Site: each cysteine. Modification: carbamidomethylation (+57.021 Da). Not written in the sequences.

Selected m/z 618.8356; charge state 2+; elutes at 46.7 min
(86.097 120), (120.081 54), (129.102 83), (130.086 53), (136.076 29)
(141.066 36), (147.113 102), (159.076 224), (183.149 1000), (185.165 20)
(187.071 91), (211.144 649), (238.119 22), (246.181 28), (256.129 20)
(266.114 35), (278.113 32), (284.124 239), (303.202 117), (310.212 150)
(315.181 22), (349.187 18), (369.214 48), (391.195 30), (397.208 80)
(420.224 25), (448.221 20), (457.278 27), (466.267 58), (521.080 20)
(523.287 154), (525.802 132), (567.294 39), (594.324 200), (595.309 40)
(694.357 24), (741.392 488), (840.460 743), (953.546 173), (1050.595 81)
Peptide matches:
  DAPIVFAGYGVK [99%]
Formula: C59H89N13O16
Calculated mass: 1235.6550 Da
Error: +1.3 ppm
Backbone bonds with an ion: 10 of 11
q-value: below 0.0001
Taxon: Caulobacter vibrioides
Peak assignments: {"immonium L/I": 86.097, "immonium F": 120.081, "y1-H2O": 129.102, "y1-NH3": 130.086, "immonium Y": 136.076, "y1": 147.113, "a2": 159.076, "internal-PI-CO": 183.149, "b2": 187.071, "internal-PI": 211.144, "y2": 246.181, "a3": 256.129, "b3-H2O": 266.114, "internal-GYG": 278.113, "b3": 284.124, "y3": 303.202, "internal-PIV": 310.212, "a4": 369.214, "b4": 397.208, "internal-PIVF": 457.278, "y4": 466.267, "y5": 523.287, "y10 2+": 525.802, "y6": 594.324, "y7": 741.392, "y8": 840.460, "y9": 953.546, "y10": 1050.595}

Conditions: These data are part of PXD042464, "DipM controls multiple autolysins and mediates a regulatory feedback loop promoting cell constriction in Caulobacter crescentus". This one is from Caulobacter vibrioides. Sample conditions: strain: NA1000 derivative; material: cells; extract: anti-FLAG co-immunoprecipitation after formaldehyde crosslinking. Protease: trypsin. Fragmentation: HCD; instrument: Q Exactive Plus.